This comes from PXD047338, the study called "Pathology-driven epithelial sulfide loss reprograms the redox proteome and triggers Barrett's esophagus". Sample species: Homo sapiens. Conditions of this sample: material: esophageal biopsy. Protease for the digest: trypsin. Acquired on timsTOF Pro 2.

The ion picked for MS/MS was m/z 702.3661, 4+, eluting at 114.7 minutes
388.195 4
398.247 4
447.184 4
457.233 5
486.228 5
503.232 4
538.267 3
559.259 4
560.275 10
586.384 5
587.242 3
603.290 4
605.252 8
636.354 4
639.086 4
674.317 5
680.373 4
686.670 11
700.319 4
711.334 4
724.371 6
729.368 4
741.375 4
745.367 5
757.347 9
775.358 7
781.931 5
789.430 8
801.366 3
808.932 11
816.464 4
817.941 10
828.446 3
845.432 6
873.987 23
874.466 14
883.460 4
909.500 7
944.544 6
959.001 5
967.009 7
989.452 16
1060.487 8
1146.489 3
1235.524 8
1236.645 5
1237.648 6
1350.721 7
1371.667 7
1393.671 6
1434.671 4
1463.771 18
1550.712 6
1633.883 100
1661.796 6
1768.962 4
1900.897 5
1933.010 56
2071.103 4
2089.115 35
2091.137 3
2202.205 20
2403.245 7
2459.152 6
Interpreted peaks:
1633.883	y14
1933.010	y17
2089.115	y19
873.987	y15(2+)
2202.205	y20
1463.771	y12
989.452	b9
808.932	y14-NH3(2+)
757.347	b7-H2O
1060.487	b10
605.252	b5
967.009	y17(2+)
2403.245	y21-NH3
775.358	b7
909.500	y16(2+)
944.544	y8
1237.648	y10 iso1
1236.645	y10
586.384	y5
700.319	b6-H2O
447.184	int(DLW[+31.9898])
883.460	y23(3+)
2071.103	y19-H2O
587.242	b5-H2O
Rank 1: GTDLW[+31.9898]LGVDALGLNIYEKDDKLTPK
Confidence in the match: good
PTMs: dioxidation on W5
Elemental formula: C126H200N30O42
Calculated mass: 2805.4436 Da
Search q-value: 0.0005
Protein match: Ezrin (EZR, P15311)
Location: 213-237
Organism: Homo sapiens
Neutral mass: 2805.435 Da
Residues whose order the peaks leave open: G1-T2, D3-W5, G12-L13, N14-I15, Y16-E17, K18-D20, K21-K25